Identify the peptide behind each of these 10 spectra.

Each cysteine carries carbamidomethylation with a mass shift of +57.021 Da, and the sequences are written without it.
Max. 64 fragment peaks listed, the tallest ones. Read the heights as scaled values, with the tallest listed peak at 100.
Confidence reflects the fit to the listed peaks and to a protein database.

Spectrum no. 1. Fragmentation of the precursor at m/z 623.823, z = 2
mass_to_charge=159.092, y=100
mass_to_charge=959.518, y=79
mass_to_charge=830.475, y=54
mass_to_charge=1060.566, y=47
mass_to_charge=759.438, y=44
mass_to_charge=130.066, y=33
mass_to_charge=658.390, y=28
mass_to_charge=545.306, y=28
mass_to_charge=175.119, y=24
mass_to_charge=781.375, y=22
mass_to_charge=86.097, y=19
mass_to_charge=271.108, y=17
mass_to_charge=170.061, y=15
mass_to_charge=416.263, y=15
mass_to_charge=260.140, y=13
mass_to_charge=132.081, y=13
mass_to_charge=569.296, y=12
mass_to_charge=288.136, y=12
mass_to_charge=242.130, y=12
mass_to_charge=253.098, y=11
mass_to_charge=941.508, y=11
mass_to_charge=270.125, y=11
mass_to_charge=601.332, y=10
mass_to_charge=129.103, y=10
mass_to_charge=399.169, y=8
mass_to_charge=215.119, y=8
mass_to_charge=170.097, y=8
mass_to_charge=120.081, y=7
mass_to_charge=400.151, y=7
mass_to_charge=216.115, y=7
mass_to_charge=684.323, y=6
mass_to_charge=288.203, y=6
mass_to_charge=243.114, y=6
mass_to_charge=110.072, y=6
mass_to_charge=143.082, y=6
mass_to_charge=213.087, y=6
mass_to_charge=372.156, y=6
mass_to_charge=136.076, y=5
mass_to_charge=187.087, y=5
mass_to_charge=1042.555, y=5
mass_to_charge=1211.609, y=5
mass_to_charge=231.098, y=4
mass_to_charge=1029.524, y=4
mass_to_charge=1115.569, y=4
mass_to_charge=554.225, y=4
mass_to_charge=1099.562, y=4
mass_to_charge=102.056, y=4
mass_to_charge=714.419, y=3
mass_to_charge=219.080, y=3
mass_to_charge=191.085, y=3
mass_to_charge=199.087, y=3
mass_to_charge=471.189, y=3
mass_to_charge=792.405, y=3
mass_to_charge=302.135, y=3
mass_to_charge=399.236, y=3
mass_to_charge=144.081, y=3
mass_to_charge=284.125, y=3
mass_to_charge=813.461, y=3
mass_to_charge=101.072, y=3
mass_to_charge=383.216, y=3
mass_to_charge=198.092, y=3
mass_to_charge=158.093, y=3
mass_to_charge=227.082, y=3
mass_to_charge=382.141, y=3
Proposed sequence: WTEATLEQLR
Match probability: 99%
Explained peaks:
  86.097 immonium L/I
  101.072 immonium Q
  102.056 immonium E
  158.093 y1-NH3
  159.092 immonium W
  175.119 y1
  213.087 int. TE-H2O
  231.098 int. TE
  260.140 a2
  270.125 b2-H2O
  284.125 int. TEA-H2O
  288.136 b2
  288.203 y2
  302.135 int. TEA
  399.169 b3-H2O
  399.236 y3-NH3
  416.263 y3
  545.306 y4
  658.390 y5
  759.438 y6
  830.475 y7
  941.508 y8-H2O
  959.518 y8
  1042.555 y9-H2O
  1060.566 y9

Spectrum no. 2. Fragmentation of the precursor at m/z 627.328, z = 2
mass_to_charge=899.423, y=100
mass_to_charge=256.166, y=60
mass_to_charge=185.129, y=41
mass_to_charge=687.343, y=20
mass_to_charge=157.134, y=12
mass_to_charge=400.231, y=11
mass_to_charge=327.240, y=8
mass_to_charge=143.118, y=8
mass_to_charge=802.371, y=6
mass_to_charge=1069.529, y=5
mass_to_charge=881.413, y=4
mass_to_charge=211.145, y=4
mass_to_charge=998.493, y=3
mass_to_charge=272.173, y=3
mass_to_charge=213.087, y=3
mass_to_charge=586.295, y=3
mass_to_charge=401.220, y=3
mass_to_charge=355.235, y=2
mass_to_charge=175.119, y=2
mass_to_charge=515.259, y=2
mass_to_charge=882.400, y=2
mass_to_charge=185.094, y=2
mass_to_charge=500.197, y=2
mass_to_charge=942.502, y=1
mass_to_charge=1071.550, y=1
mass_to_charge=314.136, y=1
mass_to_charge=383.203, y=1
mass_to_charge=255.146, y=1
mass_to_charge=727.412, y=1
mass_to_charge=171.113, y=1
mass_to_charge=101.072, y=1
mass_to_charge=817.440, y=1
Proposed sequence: ALAVPDTADQPR
Match probability: 99%
Explained peaks:
  101.072 immonium Q
  143.118 int. AV-CO
  157.134 a2
  171.113 int. AV
  175.119 y1
  185.094 int. PD-CO
  185.129 b2
  213.087 int. PD
  255.146 y2-NH3
  256.166 b3
  272.173 y2
  314.136 int. PDT
  327.240 a4
  355.235 b4
  383.203 y3-NH3
  400.231 y3
  500.197 int. PDTAD
  515.259 y4
  586.295 y5
  687.343 y6
  802.371 y7
  881.413 y8-H2O
  882.400 y8-NH3
  899.423 y8
  998.493 y9
  1069.529 y10

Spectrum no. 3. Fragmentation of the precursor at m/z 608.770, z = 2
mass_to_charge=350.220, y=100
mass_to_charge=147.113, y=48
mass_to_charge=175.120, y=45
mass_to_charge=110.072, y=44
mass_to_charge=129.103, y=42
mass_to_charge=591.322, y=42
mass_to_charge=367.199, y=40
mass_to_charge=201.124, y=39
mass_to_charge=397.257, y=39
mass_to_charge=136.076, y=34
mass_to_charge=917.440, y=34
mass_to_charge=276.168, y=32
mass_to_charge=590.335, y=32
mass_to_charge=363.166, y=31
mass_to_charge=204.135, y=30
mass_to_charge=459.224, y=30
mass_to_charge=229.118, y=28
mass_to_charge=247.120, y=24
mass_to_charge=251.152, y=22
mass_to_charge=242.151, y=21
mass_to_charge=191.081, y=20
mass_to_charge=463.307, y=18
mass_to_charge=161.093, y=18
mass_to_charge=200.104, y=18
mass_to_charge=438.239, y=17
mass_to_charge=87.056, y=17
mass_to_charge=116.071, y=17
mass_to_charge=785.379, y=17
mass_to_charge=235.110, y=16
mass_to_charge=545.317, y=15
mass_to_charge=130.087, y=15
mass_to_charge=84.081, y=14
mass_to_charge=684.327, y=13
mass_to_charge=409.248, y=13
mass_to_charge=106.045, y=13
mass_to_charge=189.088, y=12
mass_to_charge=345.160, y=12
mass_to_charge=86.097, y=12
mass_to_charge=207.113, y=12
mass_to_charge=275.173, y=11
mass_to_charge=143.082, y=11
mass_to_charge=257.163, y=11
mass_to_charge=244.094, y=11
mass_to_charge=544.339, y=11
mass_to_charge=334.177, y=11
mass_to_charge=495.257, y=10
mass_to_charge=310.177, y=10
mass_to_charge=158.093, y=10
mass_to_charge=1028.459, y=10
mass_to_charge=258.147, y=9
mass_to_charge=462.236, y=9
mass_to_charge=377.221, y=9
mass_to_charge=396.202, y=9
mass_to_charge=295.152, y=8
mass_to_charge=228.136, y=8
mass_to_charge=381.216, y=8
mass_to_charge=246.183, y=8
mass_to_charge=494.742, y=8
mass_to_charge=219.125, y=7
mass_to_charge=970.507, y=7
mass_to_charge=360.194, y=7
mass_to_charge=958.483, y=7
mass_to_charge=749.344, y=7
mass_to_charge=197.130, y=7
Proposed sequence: STNETSTDAYK
Match probability: 90%
Explained peaks:
  84.081 immonium K-NH3
  87.056 immonium N
  129.103 y1-H2O
  130.087 y1-NH3
  136.076 immonium Y
  147.113 y1
  161.093 a2
  189.088 b2
  310.177 y2
  381.216 y3
  684.327 y6
  785.379 y7
  1028.459 y9

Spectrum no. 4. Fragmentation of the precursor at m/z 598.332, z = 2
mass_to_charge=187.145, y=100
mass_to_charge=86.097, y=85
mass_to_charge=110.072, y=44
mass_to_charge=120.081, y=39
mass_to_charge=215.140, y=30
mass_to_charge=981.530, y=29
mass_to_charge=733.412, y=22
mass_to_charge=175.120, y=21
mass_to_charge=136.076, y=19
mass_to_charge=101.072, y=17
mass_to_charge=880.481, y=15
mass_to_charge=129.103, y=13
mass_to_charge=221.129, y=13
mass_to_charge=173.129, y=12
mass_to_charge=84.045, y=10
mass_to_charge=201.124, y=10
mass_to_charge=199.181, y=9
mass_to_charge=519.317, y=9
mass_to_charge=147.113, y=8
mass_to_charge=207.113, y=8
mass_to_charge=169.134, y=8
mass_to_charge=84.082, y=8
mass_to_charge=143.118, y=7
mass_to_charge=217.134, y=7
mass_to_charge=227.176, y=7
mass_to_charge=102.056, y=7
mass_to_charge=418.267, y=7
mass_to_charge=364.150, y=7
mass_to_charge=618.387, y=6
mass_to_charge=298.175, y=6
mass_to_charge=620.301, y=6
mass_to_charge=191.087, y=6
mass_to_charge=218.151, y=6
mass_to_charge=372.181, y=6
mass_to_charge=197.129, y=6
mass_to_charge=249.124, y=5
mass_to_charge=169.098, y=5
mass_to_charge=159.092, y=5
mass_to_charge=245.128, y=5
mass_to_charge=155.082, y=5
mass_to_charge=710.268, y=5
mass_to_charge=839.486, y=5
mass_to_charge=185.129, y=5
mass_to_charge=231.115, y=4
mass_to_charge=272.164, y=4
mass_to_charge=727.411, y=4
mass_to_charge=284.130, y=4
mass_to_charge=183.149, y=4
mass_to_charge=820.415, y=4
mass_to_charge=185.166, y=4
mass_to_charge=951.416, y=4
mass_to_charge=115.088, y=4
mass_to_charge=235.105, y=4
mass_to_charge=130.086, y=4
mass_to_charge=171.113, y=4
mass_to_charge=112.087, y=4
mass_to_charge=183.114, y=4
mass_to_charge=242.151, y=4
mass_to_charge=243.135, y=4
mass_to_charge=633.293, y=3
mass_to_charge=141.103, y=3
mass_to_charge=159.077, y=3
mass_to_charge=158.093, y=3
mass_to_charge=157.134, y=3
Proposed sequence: TLTFDVTSLAK
Match probability: 99%
Explained peaks:
  84.082 immonium K-NH3
  86.097 immonium L/I
  120.081 immonium F
  129.103 y1-H2O
  130.086 y1-NH3
  147.113 y1
  157.134 int. LA-CO
  185.129 int. LA
  187.145 a2
  197.129 b2-H2O
  201.124 y2-NH3
  215.140 b2
  218.151 y2
  221.129 int. TF-CO
  231.115 int. TF-H2O
  249.124 int. TF
  272.164 int. SLA
  298.175 b3-H2O
  364.150 int. TFD
  418.267 y4
  519.317 y5
  618.387 y6
  733.412 y7
  880.481 y8
  981.530 y9

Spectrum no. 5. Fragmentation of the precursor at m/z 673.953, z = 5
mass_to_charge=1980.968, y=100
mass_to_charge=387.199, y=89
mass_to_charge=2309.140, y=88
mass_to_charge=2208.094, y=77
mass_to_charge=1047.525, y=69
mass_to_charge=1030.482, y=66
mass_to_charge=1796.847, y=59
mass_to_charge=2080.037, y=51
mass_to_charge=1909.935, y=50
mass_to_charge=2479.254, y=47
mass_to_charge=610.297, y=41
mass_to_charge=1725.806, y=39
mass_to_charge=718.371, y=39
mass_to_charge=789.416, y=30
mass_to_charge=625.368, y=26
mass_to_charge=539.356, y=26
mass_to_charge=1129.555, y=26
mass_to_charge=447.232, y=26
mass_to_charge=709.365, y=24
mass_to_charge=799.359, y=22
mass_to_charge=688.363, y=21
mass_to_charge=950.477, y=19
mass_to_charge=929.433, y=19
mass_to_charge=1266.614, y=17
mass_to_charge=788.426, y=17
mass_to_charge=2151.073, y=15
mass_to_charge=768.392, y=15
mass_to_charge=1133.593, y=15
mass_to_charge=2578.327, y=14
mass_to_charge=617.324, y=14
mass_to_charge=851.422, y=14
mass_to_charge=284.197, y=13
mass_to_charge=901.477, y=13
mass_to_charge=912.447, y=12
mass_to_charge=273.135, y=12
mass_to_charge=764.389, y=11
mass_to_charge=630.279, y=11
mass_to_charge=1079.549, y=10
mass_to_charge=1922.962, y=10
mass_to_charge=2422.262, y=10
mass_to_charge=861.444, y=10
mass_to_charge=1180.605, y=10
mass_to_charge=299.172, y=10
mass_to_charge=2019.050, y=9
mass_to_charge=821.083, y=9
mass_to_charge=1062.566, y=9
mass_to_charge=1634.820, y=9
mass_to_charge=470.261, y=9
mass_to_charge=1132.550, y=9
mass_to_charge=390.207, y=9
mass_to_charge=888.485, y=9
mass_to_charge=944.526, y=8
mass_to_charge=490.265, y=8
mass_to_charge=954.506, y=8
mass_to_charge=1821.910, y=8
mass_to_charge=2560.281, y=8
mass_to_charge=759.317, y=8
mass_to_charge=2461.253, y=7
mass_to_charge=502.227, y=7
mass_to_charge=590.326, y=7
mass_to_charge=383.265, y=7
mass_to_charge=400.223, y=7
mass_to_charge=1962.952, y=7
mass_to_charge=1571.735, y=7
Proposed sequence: VAVIGQGYVGLTGAVALAHQGHHVTGIEQDPDR
Match probability: 98%
Explained peaks:
  284.197 int. AVI
  299.172 int. IGQ
  383.265 b4
  387.199 y3
  502.227 y4
  625.368 b7
  630.279 y5
  788.426 b8
  929.433 y8
  944.526 b10
  1030.482 y9
  1129.555 y10
  1266.614 y11
  1571.735 y14-NH3
  1725.806 y15
  1796.847 y16
  1909.935 y17
  1962.952 y18-H2O
  1980.968 y18
  2080.037 y19
  2151.073 y20
  2208.094 y21
  2309.140 y22
  2461.253 y24-H2O
  2479.254 y24
  2560.281 y25-H2O
  2578.327 y25

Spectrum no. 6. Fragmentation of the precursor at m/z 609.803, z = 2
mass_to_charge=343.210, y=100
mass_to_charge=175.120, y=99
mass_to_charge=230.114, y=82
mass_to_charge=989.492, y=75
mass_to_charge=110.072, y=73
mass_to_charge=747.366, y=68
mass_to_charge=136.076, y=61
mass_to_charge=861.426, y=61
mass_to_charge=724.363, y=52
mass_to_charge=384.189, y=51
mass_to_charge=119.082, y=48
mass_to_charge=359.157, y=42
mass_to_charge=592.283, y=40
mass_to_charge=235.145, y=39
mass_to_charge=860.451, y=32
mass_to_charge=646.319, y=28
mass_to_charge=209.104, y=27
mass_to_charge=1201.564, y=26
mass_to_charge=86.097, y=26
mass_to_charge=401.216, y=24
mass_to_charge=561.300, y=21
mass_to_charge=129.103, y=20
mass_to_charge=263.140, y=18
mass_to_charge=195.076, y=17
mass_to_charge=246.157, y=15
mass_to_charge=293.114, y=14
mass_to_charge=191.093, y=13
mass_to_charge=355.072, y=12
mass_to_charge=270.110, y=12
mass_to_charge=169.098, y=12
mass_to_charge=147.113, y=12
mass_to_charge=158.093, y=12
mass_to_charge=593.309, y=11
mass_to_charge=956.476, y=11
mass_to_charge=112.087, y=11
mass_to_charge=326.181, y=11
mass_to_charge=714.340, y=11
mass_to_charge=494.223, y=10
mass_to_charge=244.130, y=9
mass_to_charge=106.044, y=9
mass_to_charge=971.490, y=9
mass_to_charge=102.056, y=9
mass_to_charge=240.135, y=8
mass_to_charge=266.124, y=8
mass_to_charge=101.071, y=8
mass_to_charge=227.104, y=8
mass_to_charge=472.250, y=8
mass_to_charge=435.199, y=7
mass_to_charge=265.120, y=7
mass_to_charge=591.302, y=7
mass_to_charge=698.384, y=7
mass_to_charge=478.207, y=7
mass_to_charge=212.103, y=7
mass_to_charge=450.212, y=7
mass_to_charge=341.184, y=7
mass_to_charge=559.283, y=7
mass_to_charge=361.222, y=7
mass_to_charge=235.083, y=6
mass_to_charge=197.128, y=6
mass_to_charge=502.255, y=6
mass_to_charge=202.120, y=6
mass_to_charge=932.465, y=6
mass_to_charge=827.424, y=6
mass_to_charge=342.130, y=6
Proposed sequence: TQELTSTDPAR
Match probability: 99%
Explained peaks:
  86.097 immonium L/I
  101.071 immonium Q
  102.056 immonium E
  112.087 immonium R-NH3
  158.093 y1-NH3
  169.098 int. PA
  175.120 y1
  202.120 a2
  212.103 b2-H2O
  230.114 b2
  246.157 y2
  326.181 y3-NH3
  342.130 b3-NH3
  343.210 y3
  359.157 b3
  559.283 y5
  646.319 y6
  747.366 y7
  860.451 y8
  971.490 y9-H2O
  989.492 y9

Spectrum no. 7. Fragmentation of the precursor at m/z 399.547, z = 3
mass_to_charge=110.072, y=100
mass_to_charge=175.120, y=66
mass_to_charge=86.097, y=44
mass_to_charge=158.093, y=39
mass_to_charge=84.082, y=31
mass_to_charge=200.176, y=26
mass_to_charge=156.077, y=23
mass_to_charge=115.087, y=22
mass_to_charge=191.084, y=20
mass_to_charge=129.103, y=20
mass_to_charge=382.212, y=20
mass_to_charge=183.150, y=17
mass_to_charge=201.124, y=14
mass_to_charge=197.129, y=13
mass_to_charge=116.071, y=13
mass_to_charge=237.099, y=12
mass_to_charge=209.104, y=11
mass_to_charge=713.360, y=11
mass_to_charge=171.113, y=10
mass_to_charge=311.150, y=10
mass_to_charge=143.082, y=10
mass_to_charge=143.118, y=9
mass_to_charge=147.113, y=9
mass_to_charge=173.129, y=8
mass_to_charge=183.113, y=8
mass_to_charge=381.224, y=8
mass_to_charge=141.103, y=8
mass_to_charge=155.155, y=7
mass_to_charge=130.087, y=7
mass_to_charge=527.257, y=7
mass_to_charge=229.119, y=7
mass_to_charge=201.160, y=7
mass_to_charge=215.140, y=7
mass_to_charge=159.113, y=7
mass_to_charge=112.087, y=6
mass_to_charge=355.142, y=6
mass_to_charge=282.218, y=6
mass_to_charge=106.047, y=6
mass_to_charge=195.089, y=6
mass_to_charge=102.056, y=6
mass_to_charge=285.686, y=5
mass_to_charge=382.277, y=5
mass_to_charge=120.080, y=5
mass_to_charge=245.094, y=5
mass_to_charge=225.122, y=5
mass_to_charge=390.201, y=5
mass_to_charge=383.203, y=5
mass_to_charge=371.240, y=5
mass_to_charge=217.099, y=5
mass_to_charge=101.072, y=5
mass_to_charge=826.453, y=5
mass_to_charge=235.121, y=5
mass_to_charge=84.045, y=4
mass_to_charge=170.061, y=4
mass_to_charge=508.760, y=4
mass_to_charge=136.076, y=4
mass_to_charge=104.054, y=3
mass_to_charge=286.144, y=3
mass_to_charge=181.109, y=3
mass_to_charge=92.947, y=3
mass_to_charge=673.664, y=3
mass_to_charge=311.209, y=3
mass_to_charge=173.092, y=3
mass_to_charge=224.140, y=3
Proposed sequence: AAVELSVHGGEK
Match probability: 98%
Explained peaks:
  84.045 immonium E-H2O
  84.082 immonium K-NH3
  86.097 immonium L/I
  102.056 immonium E
  110.072 immonium H
  115.087 a2
  129.103 y1-H2O
  130.087 y1-NH3
  143.082 b2
  147.113 y1
  224.140 b3-H2O
  390.201 y4
  527.257 y5
  713.360 y7
  826.453 y8

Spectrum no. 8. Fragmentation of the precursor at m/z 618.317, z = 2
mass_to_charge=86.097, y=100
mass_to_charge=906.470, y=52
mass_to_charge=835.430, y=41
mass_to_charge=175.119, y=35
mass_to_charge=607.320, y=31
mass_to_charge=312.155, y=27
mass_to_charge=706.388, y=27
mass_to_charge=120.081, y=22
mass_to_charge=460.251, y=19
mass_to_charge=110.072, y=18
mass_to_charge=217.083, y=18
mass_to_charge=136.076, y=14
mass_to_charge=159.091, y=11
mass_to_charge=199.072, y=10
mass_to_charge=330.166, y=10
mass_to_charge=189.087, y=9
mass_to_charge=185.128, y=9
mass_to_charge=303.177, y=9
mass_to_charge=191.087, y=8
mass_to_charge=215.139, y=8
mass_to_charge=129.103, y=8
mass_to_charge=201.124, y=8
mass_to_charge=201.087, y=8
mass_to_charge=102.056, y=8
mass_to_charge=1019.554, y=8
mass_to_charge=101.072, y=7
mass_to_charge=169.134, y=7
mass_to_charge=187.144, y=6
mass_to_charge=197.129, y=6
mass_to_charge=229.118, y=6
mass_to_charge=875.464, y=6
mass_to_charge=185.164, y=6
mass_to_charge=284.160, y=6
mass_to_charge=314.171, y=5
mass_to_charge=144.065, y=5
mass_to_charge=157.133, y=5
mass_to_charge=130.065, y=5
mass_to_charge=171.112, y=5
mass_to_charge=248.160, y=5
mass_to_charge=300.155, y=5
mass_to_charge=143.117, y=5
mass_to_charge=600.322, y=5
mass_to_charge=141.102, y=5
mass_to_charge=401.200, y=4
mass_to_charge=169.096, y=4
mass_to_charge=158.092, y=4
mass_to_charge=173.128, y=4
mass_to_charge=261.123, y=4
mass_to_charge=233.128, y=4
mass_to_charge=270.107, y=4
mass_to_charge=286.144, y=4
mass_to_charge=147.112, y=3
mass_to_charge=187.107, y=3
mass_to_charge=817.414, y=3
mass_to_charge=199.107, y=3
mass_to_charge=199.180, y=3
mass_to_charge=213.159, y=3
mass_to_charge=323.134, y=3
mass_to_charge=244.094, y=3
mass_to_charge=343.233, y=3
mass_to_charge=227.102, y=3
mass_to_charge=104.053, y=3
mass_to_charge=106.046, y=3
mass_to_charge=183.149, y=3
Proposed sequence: DTLAEVFGLDR
Match probability: 99%
Explained peaks:
  86.097 immonium L/I
  102.056 immonium E
  120.081 immonium F
  143.117 int. GL-CO
  157.133 int. LA-CO
  158.092 y1-NH3
  171.112 int. GL
  175.119 y1
  185.128 int. LA
  187.144 int. TL-CO
  189.087 a2
  197.129 int. TL-H2O
  199.072 b2-H2O
  201.087 int. AE
  201.124 int. EV-CO
  215.139 int. TL
  217.083 b2
  229.118 int. EV
  300.155 int. AEV
  312.155 b3-H2O
  314.171 int. LAE
  330.166 b3
  401.200 b4
  460.251 y4
  607.320 y5
  706.388 y6
  817.414 y7-H2O
  835.430 y7
  906.470 y8
  1019.554 y9

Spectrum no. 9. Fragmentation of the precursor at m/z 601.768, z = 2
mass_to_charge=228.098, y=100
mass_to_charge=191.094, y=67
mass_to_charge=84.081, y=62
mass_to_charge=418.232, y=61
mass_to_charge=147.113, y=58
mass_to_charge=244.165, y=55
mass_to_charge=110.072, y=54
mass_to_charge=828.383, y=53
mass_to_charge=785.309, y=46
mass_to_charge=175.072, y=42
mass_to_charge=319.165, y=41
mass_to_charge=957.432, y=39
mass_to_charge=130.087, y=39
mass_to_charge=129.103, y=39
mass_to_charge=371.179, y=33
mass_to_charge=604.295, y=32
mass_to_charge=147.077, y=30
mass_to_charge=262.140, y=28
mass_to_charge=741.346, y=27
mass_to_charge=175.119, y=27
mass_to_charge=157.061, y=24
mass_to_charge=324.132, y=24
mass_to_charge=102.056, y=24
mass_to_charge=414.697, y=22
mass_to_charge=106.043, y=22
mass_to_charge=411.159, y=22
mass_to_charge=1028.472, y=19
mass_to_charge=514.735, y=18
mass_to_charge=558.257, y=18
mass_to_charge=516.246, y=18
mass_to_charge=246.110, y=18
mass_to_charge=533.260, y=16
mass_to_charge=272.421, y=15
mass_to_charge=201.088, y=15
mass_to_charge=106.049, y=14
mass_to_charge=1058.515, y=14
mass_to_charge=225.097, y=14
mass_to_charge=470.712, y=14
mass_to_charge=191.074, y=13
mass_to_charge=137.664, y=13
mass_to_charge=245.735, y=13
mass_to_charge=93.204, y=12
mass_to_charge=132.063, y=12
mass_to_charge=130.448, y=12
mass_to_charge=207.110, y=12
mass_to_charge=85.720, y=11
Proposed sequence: SSAESHADVGDK
Match probability: 99%
Explained peaks:
  84.081 immonium K-NH3
  102.056 immonium E
  110.072 immonium H
  129.103 y1-H2O
  130.087 y1-NH3
  147.077 a2
  147.113 y1
  157.061 b2-H2O
  175.072 b2
  201.088 int. AE
  225.097 int. SH
  228.098 b3-H2O
  246.110 b3
  262.140 y2
  319.165 y3
  324.132 int. HAD
  371.179 y7^2
  414.697 y8^2
  418.232 y4
  470.712 y9-NH3^2
  514.735 y10^2
  533.260 y5
  558.257 y11^2
  604.295 y6
  741.346 y7
  785.309 b8
  828.383 y8
  957.432 y9
  1028.472 y10

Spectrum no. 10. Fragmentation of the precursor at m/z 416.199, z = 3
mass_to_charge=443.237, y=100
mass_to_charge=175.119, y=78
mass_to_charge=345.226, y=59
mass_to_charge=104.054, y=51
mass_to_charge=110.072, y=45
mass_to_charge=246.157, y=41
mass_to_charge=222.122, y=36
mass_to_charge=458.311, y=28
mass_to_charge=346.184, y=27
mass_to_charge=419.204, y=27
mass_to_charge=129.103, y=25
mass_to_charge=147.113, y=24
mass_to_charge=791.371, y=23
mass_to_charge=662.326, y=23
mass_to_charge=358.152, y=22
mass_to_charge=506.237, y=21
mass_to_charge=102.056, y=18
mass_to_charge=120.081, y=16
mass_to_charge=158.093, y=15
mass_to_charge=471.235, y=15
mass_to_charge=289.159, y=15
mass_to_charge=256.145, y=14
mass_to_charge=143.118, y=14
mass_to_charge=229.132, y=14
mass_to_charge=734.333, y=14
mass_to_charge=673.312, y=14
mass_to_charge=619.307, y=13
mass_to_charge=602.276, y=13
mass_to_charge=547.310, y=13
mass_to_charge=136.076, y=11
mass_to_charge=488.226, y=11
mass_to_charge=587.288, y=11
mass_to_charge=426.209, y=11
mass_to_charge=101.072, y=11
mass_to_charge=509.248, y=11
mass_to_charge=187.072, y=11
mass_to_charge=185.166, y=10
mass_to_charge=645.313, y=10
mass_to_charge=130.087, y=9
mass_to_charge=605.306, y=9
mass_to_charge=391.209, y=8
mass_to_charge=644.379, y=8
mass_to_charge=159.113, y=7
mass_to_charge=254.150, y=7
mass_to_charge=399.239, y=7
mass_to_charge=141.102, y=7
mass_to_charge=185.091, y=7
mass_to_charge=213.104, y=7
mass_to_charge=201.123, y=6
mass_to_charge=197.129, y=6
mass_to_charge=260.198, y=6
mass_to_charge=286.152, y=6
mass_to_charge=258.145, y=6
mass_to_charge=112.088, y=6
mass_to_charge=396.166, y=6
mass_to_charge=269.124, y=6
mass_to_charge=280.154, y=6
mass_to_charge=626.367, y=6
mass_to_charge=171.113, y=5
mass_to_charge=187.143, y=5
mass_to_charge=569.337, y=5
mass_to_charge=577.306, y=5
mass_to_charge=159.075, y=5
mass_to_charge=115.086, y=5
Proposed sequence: GYHLMAMPGNR
Match probability: 99%
Explained peaks:
  104.054 immonium M
  110.072 immonium H
  112.088 immonium R-NH3
  136.076 immonium Y
  158.093 y1-NH3
  175.119 y1
  222.122 y4^2
  269.124 int. PGN
  289.159 y2
  346.184 y3
  358.152 b3
  426.209 y4-NH3
  443.237 y4
  471.235 b4
  602.276 b5
  645.313 y6
  673.312 b6

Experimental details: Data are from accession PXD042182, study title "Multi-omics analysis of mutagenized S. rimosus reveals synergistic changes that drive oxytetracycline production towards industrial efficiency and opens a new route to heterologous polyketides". Sample organism: Streptomyces rimosus subsp. rimosus. Enzyme: trypsin. Acquisition instrument: Q Exactive HF. These are deconvoluted peaks, so an ion of higher charge, the precursor included, can appear at its 1+ m/z.